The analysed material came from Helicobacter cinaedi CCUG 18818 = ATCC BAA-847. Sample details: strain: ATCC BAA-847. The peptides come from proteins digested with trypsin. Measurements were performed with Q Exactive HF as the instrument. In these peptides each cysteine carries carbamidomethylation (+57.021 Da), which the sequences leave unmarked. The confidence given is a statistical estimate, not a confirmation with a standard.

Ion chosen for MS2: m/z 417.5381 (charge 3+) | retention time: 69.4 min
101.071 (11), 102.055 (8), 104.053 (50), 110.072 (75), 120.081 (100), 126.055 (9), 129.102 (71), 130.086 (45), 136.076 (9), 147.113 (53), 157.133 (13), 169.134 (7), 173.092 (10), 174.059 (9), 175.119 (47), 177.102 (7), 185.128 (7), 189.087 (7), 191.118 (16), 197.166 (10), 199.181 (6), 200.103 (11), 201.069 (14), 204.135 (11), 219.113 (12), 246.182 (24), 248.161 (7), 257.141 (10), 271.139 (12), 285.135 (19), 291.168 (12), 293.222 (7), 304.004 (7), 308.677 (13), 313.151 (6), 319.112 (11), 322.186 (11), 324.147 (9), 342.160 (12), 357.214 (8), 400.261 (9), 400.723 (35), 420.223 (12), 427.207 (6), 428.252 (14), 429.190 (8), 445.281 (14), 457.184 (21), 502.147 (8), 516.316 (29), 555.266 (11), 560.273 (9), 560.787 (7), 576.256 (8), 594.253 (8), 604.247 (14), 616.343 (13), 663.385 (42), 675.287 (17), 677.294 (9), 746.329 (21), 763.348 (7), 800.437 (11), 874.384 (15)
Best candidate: MDGFHFAAQVK, very strong
Modified residues: none
Molecular formula: C57H83N15O15S
Mass error: +0.9 ppm
Residues the ladder does not order: D2-F4, A8-Q9
Assignments:
* 101.07 = imm. Q
* 104.05 = imm. M
* 110.07 = imm. H
* 120.08 = imm. F
* 129.10 = y1-H2O
* 130.09 = y1-NH3
* 147.11 = y1
* 191.12 = internal-FA-CO
* 200.10 = internal-AQ
* 219.11 = internal-FA
* 246.18 = y2
* 257.14 = internal-FH-CO
* 271.14 = internal-AAQ
* 285.14 = internal-FH
* 357.21 = y3-NH3
* 400.72 = y7++
* 427.21 = internal-HFAA
* 428.25 = y4-NH3
* 445.28 = y4
* 457.18 = internal-DGFH
* 516.32 = y5
* 560.27 = y10++
* 663.39 = y6
* 800.44 = y7